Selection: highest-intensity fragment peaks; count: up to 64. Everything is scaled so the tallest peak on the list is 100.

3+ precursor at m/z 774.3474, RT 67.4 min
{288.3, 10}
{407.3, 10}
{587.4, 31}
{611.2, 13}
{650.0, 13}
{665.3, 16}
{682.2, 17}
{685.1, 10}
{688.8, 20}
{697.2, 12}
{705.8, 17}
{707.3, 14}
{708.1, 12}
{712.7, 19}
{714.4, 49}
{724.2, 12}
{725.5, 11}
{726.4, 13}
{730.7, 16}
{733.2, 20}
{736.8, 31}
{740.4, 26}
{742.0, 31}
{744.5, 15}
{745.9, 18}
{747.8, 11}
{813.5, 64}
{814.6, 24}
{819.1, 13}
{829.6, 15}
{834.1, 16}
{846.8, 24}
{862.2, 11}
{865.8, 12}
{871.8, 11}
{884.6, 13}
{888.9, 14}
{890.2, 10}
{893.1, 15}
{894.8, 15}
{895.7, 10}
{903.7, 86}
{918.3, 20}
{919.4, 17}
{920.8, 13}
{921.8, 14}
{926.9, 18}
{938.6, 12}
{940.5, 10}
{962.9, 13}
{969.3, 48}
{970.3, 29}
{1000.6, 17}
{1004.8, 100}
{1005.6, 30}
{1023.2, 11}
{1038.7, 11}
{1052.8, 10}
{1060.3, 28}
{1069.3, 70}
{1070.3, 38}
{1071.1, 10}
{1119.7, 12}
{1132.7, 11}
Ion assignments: y5 = 587.4, y7 = 813.5, y11²⁺ = 650.0, y14²⁺ = 846.8, y15²⁺ = 903.7, y16²⁺ = 969.3, y17²⁺ = 1004.8, y18²⁺ = 1069.3, y7 iso1 = 814.6
Call: ALEAMNDYDLDKEPEPAEDR 0.99
PTMs: none
Monoisotopic mass: 2320.0165 Da
Explained intensity: 34%
Residues the ladder does not order: A1-L2, D7-D9, L10-E13, P14-E15, P16-R20

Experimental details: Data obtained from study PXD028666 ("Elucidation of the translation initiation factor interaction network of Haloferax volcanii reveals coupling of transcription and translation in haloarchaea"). The specimen is from Haloferax volcanii. Sample conditions: material: cytoplasmic extract, nickel affinity eluate; extract: His6-tag co-affinity isolation, tryptic digest. Proteins were cut into peptides with trypsin. Note that the data were acquired on LTQ Orbitrap Velos with CID fragmentation. Low-resolution MS/MS; allow 0.5 m/z on fragment masses.